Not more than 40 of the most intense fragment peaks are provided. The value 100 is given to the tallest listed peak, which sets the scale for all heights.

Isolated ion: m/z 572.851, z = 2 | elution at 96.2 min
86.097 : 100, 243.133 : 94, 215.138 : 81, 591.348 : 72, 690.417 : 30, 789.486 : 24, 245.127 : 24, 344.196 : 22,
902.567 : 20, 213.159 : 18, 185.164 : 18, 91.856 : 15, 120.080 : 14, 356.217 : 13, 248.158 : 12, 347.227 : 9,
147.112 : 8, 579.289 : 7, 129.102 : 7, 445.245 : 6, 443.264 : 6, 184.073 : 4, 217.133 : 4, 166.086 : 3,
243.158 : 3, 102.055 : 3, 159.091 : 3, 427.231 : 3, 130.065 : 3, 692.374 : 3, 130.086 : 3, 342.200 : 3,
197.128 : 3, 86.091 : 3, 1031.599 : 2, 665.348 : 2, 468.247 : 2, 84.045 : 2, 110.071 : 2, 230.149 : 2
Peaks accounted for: 147.112: y1 | 248.158: y2 | 347.227: y3 | 591.348: y5 | 690.417: y6 | 789.486: y7 | 902.567: y8 | 243.133: b2 | 356.217: b3 | 129.102: y1-H2O | 130.086: y1-NH3 | 230.149: y2-H2O | 215.138: a2 | 185.164: int(IV-CO) | 197.128: int(VP) | 213.159: int(IV) | 217.133: int(PF-CO) | 245.127: int(PF) | 342.200: int(EIV) | 344.196: int(VPF) | 443.264: int(VVPF) | 445.245: int(PFVT) | 84.045: immonium E-H2O | 86.097: immonium L/I | 102.055: immonium E | 120.080: immonium F
Sequence: LEIVVPFVTK - high, 99%
Modifications: none
Formula: C56H93N11O14
Monoisotopic mass: 1143.6903 Da
Explained intensity: 91%
Cleavages seen: 7 of 9
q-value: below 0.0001
Protein match: General negative regulator of transcription subunit 1 (CDC39, P25655)
Observed mass: 1143.687 Da

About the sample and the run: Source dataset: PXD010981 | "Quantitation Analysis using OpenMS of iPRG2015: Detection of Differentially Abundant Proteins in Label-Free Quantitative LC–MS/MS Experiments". Sample origin: Saccharomyces cerevisiae. Benchmark study testing how statistical analysis affects the detection of differentially abundant proteins in label-free LC-MS/MS. Four samples with a constant yeast tryptic digest background were spiked with six proteins at different known amounts, and each sample was analysed in three acquisitions. This project holds the OpenMS analysis exported to mzTab. Yeast tryptic digest (200 ng) spiked with six protein digests; reduced, iodoacetamide-alkylated, trypsin digested; 110 min C18 nanoLC gradient on Easy-nLC 1000; Q Exactive DDA top-10 HCD, profile mode. Experimental condition: strain: S288c (ATCC 204508); material: tryptic digest of whole cells with spiked-in protein digests; spike-in mixture: sample 1. Protein digestion was performed with trypsin. Precursors were fragmented using HCD; instrument: Q Exactive.